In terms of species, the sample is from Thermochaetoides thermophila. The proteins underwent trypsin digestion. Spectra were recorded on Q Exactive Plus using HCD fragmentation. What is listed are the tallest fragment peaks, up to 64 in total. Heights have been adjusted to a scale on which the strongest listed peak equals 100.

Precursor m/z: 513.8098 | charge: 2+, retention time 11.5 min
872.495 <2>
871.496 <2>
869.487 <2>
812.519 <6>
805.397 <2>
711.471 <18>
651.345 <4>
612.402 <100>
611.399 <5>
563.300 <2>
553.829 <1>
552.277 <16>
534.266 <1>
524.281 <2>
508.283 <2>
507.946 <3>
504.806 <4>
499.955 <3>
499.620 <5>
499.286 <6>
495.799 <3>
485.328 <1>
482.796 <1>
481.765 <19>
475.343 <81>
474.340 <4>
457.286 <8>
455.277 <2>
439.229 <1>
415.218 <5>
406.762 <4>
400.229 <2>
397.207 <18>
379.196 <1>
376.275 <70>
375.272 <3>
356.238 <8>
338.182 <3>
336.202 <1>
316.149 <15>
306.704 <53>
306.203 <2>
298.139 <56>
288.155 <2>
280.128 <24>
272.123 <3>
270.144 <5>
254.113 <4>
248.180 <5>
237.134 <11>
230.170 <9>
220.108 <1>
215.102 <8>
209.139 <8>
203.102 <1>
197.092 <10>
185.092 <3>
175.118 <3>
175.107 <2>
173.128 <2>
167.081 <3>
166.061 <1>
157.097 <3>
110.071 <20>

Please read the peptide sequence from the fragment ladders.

The precursor has m/z 513.8098 and charge 2+, which gives a neutral mass of 1025.605 Da.

y ladder (C-terminus first), start = water + proton (19.018):
y1 376.275: +357.257 = K(+229.16)
y2 475.343: +99.068 = V
y3 612.402: +137.059 = H
y4 711.471: +99.069 = V
y5 812.519: +101.048 = T
Last y ion to MH+: 214.09 = a gap consistent with D + V

Here is the b series, read from the N-terminus and starting from a proton (1.007):
b2 215.102: +214.095 = a gap consistent with D + V
b3 316.149: +101.047 = T
b4 415.218: +99.069 = V
b5 552.277: +137.059 = H
b6 651.345: +99.068 = V
(MH+ - H2O) less the final b ion: 357.26 = K(+229.16)

These singly charged ions give only part of the sequence: <214.095>TVHVK(tmt).

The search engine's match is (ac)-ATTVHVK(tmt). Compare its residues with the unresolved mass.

Gap 214.095 -> (ac)-AT (214.095)
Calculated mass 1025.607 Da; observed 1025.605 Da.

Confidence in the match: 99%
Assignments: y_1 +K(tmt) = 376.275 | y_2 +V = 475.343 | y_3 +H = 612.402 | y_4 +V = 711.471 | y_4++ = 356.238 | y_5 +T = 812.519 | y_5++ = 406.762 | y_6++ +T = 457.286 | b_2 +(ac)-AT = 215.102 | b_3 +T = 316.149 | b_4 +V = 415.218 | b_5 +H = 552.277 | b_6 +V = 651.345 | b_2-H2O = 197.092 | b_3-H2O = 298.139 | b_4-H2O = 397.207 | b_5-H2O = 534.266 | a_3 = 288.155 | a_5 = 524.281 | prec-H2O++ = 504.806 | int TT-CO = 175.107 | int TT-H2O = 185.092 | int TT = 203.102 | int VH-CO = 209.139 | int VH = 237.134 | int VHV = 336.202 | int TVH = 338.182 | int TTVH = 439.229 | H immonium = 110.071 | tag ion = 230.170